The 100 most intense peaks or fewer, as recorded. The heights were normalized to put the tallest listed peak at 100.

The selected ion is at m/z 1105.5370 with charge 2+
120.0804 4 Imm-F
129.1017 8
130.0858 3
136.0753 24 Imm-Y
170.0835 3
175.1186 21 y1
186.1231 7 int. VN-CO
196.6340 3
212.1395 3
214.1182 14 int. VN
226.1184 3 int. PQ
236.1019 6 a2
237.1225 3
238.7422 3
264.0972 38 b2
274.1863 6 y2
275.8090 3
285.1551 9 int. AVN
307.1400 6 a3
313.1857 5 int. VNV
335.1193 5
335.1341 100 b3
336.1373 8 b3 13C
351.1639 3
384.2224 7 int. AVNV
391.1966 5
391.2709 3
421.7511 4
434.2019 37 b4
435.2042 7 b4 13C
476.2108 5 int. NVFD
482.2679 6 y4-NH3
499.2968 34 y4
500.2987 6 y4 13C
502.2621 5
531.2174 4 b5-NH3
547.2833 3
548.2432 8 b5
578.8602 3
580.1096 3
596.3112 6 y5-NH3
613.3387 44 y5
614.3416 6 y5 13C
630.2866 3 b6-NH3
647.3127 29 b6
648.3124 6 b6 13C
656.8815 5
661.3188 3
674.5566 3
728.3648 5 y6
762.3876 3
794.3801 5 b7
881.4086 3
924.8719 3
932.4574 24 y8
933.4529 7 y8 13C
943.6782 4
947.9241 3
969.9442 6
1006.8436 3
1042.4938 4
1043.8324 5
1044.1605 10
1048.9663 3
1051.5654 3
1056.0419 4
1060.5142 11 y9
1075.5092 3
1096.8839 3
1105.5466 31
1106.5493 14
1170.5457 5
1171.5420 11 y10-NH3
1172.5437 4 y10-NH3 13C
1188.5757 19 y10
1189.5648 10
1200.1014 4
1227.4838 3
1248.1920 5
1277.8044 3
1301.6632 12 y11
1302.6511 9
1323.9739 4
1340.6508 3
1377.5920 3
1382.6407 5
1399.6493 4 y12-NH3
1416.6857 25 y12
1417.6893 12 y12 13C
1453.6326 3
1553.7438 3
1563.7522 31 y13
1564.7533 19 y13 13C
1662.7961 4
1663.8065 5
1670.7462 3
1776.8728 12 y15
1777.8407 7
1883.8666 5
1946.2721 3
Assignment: [Carbamyl]-GYAVNVFDIQQGFDNPQVR (almost certain, 99%)
Modifications: carbamylation on the N-terminus
Formula: C98H144N28O31
Calculated monoisotopic mass: 2209.0552 Da
Precursor error: +1.9 ppm
Share of listed intensity explained: 71%
Cleavages seen: 15 of 18
Species: Homo sapiens
Neutral mass: 2209.059 Da

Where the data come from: The biological source of the sample is Homo sapiens. Conditions of this sample: clinical group: histologically normal; time: fetal; material: testis; extract: basic reversed-phase peptide fractionation; method: basic reversed-phase fractionation, LTQ Orbitrap Elite; fraction: 27. Enzyme used for proteolysis: trypsin. Tandem mass spectra were obtained by HCD.